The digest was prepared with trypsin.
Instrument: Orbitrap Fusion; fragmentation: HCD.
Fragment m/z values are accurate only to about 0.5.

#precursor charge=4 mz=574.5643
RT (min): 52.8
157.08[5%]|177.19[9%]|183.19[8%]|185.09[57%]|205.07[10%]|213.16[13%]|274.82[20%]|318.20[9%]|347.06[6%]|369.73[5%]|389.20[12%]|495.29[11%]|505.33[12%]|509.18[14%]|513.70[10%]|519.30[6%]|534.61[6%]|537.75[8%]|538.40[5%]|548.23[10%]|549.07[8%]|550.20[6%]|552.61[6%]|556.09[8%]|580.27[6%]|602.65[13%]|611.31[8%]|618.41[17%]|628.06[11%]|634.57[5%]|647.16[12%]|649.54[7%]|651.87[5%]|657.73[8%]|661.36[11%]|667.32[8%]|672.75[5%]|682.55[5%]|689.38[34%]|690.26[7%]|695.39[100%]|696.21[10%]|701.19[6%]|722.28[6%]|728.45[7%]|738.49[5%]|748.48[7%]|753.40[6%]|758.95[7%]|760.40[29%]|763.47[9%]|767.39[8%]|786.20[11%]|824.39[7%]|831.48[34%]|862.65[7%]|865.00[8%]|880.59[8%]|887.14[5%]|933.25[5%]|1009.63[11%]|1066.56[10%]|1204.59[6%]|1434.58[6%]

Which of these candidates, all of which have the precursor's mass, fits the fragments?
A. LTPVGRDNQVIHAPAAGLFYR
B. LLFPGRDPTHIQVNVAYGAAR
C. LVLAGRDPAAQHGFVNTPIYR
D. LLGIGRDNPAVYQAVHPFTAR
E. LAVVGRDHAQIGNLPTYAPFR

It is C, LVLAGRDPAAQHGFVNTPIYR.

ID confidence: 0.99
Fragment matches:
y1-H2O 157.08
a2 185.09
b2 213.16
y4++ 274.82
y8++ 505.33
y4 548.23
y10++ 602.65
y5 649.54
y19-H2O+++ or y19-NH3+++ 689.38
y19+++ 695.39
y6 763.47
y14++ 786.20
y7 862.65
y8 1009.63
y9 1066.56